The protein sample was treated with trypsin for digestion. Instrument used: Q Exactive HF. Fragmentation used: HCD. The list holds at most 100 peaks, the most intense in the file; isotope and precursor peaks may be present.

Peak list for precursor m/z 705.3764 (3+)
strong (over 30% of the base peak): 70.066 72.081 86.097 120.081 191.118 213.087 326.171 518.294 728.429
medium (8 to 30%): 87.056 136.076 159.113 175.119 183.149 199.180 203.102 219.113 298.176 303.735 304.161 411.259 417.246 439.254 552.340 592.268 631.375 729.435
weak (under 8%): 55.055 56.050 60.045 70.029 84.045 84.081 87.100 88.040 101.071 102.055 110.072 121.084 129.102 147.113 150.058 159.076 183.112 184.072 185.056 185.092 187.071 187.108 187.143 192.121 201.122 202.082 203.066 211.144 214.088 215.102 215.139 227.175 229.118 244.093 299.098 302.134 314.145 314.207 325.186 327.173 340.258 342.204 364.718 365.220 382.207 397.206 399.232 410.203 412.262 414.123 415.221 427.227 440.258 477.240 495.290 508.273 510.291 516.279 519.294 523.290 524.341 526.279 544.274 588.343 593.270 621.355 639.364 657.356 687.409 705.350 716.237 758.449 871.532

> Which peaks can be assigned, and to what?
y(1) +R = 175.119; y(2) +E = 304.161; y(3) +I = 417.246; y(4) +T = 518.294; y(5) +I = 631.375; y(6) +P = 728.429; y(6)++ = 364.718; b(2) +AF = 219.113; b(5) +PDI = 544.274; b(6) +I = 657.356; y(3)-H2O = 399.232; a(2) = 191.118; a(5) = 516.279; int SV-CO = 159.113; int LS-H2O = 183.112; int PI-CO = 183.149; int SN-H2O = 184.072; int DS-H2O = 185.056; int PD-CO = 185.092; int SV = 187.108; int IT-CO = 187.143; int II-CO = 199.180; int LS = 201.122; int SN = 202.082; int DS = 203.066; int PI = 211.144; int PD = 213.087; int VD = 215.102; int IT = 215.139; int II = 227.175; int DI = 229.118; int SVD = 302.134; int ILS = 314.207; int NPI = 325.186; int PDI = 326.171; int IIL = 340.258; int DII = 342.204; int LSVD = 415.221; int PDII = 439.254; int PDIIL = 552.340; immonium S = 60.045; immonium P = 70.066; immonium V = 72.081; immonium E-H2O = 84.045; immonium L/I = 86.097; immonium N = 87.056; immonium D = 88.040; immonium E = 102.055; immonium F = 120.081; immonium L/I 13C = 87.100; immonium F 13C = 121.084; a(2) 13C = 192.121; int PD 13C = 214.088; int PDI 13C = 327.173; y(6)++ 13C = 365.220; int PDII 13C = 440.258; y(4) 13C = 519.294; y(6) 13C = 729.435

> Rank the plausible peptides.
AFPDIILSVDSNNPITIER
Chance of being right: 0.99

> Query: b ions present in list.
b2, b5 and b6.

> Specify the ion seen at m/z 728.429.
m/z 728.429 is labelled y(6), which refers to the last 6 residues (PITIER), charge 1+.